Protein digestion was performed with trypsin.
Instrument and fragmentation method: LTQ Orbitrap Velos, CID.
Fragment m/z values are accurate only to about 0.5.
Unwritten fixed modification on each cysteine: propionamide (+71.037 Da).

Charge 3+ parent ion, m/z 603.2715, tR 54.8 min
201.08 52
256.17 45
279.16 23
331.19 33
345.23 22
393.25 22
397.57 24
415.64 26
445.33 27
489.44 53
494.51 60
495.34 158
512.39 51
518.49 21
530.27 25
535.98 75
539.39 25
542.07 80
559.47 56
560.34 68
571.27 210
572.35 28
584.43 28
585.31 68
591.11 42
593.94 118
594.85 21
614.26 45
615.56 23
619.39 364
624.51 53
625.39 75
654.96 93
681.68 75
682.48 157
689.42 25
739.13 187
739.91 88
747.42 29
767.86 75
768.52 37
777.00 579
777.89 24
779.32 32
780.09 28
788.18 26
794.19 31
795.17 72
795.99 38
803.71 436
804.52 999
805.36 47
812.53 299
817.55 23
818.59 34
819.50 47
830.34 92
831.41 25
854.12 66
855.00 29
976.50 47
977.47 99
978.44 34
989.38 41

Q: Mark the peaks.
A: 614.26 -> y4, 830.34 -> y6, 977.47 -> y7, 619.39 -> y9 2+, 654.96 -> y10 2+, 777.00 -> y12 2+, 812.53 -> y13 2+, 256.17 -> b3, 571.27 -> b6, 572.35 -> b6 M+1

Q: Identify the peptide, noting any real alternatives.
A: AIAPFAPYM[+15.9949]SEEM[+15.9949]YR
P(correct): 99%

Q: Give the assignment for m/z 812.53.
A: The ion y13 2+ accounts for m/z 812.53: the last 13 residues (APFAPYMSEEMYR), charge 2+.

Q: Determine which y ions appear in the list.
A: y4, y6, y7, y9, y10, y12 and y13.